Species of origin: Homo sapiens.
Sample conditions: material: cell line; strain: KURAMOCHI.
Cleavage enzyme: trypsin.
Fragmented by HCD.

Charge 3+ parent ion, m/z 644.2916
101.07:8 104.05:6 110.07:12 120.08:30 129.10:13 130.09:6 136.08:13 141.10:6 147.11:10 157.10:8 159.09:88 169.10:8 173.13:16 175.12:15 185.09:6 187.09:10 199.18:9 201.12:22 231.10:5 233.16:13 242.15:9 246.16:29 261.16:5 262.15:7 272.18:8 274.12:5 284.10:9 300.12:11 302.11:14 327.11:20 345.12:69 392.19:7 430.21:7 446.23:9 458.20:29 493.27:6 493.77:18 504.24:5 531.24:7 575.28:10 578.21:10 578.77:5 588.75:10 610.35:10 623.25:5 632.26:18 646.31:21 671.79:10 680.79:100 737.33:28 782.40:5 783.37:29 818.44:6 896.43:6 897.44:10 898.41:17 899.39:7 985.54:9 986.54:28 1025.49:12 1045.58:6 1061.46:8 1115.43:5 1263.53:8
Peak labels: 680.79 y12++; 159.09 immonium W; 345.12 b2; 458.20 b3; 246.16 y2; 783.37 y7; 737.33 y13++; 646.31 y6; 327.11 b2-H2O; 632.26 y11++; 898.41 y8; 175.12 y1; 136.08 immonium Y; 110.07 immonium H; 300.12 int. PSD; 588.75 y10++; 575.28 y5; 671.79 y12-H2O++; 578.21 int. PSDYD; 446.23 y4; 157.10 int. PS-CO; 1061.46 y9; 1263.53 y11; 392.19 y7++; 531.24 y9++; 430.21 a3; 185.09 int. PS; 623.25 y11-H2O++
Plausible peptides:
  [Carbamyl]-DWILPSDYDHAEAEAR	99%
Modified residues: carbamylation on the N-terminus; Chemical formula: C84H119N23O30; Calculated monoisotopic mass: 1929.8493 Da; Mass error: +1.9 ppm; Explained intensity: 63%; Cleavages seen: 13 of 15; From protein: Calumenin (CALU, O43852); Protein positions: 256-271; Taxon: Homo sapiens; Observed mass: 1929.853 Da; Residues whose order the peaks leave open: D1-W2, A13-E14